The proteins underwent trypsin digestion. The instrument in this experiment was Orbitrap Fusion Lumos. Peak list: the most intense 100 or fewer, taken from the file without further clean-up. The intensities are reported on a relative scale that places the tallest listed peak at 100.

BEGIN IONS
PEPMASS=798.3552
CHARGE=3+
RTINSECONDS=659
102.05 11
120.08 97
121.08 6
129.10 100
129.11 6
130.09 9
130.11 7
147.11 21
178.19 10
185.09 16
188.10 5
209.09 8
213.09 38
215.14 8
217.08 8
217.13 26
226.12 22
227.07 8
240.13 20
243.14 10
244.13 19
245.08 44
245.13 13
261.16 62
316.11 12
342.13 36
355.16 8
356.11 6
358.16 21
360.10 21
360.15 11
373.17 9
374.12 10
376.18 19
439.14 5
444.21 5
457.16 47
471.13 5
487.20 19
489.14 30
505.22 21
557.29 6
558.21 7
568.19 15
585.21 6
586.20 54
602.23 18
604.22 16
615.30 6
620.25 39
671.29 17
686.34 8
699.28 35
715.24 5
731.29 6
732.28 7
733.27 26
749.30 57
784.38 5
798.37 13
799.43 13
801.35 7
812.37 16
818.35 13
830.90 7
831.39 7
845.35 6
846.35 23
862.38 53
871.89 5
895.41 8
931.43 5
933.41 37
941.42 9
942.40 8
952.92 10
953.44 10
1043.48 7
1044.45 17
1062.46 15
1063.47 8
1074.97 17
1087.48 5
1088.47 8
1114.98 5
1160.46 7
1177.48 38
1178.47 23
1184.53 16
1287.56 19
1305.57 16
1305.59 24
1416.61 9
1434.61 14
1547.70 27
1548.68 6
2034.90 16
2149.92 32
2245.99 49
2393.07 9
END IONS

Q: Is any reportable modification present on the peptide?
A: No, none to report.

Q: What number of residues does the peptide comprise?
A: Peptide length = 20 residues.

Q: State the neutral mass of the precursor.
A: 2392.044 Da = 3 × (m/z − 1.00728).

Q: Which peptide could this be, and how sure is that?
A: FPDEDEILEKDEALEDEDNK
How sure: firm, 99%

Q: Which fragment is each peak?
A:
- imm E, 102.05
- imm F, 120.08
- imm F 13C, 121.08
- y1-H2O, 129.10
- y1-NH3, 130.09
- y1-H2O 13C, 130.11
- y1, 147.11
- int PD-CO, 185.09
- int PD, 213.09
- int EI-CO, 215.14
- int DE-CO, 217.08
- a2, 217.13
- int DE-H2O, 227.07
- int EI, 243.14
- y2-NH3, 244.13
- int DE, 245.08
- b2, 245.13
- y2, 261.16
- int DEA, 316.11
- int PDE, 342.13
- int EKD-H2O, 355.16
- int EDE-H2O, 356.11
- int DEI, 358.16
- int DED, 360.10
- b3, 360.15
- int EKD, 373.17
- int EDE, 374.12
- y3, 376.18
- int KDEA, 444.21
- int PDED, 457.16
- int EDEI, 487.20
- int DEDE, 489.14
- y4, 505.22
- int PDEDE, 586.20
- b5, 604.22
- y5, 620.25
- int PDEDEI, 699.28
- b6-H2O, 715.24
- y6-H2O, 731.29
- b6, 733.27
- y6, 749.30
- a7, 818.35
- y14^2, 830.90
- y7-NH3, 845.35
- b7, 846.35
- y7, 862.38
- y15^2, 895.41
- y8, 933.41
- b8-H2O, 941.42
- y16^2, 952.92
- y9-H2O, 1044.45
- y9, 1062.46
- y18^2, 1074.97
- b9, 1088.47
- b19-H2O^2, 1114.98
- y10-NH3, 1160.46
- y10, 1177.48
- y11-H2O, 1287.56
- y11, 1305.59
- y12-H2O, 1416.61
- y12, 1434.61
- y13, 1547.70
- y19, 2245.99

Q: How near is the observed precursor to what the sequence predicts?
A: Theory gives m/z 798.3553; the error is then -0.2 ppm.